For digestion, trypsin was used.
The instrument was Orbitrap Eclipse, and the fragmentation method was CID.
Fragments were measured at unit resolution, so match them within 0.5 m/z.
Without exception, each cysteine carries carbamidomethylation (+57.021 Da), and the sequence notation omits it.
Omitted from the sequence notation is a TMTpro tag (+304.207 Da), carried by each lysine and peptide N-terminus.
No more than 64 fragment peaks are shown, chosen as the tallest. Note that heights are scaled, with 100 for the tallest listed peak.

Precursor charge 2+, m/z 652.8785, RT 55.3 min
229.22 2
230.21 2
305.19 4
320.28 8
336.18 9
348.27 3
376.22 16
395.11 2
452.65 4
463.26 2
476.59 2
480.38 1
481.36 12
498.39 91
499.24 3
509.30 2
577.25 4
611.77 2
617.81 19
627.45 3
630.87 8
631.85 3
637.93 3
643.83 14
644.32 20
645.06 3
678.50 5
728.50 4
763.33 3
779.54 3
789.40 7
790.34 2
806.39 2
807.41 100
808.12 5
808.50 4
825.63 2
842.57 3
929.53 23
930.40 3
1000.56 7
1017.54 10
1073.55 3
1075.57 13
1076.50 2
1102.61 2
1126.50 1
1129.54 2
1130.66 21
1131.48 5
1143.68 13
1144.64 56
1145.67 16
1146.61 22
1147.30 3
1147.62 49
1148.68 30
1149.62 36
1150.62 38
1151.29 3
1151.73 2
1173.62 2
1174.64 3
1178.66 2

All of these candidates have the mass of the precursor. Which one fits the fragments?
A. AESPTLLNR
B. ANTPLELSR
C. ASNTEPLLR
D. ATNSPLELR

Answer: C
Matched b and y ions per candidate: 4 for A, 5 for B, 12 for C and 6 for D.

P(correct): 99%
Peak annotations: 348.27 = a(1) | 376.22 = b(1) | 463.26 = b(2) | 480.38 = y(4)-H2O | 481.36 = y(4)-NH3 | 498.39 = y(4) | 499.24 = y(4)+i | 577.25 = b(3) | 627.45 = y(5) | 643.83 = prec-H2O^2 | 678.50 = b(4) | 728.50 = y(6) | 789.40 = b(5)-H2O | 807.41 = b(5) | 842.57 = y(7) | 929.53 = y(8) | 930.40 = y(8)+i | 1000.56 = b(7)-NH3 | 1017.54 = b(7) | 1102.61 = a(8) | 1130.66 = b(8) | 1131.48 = b(8)+i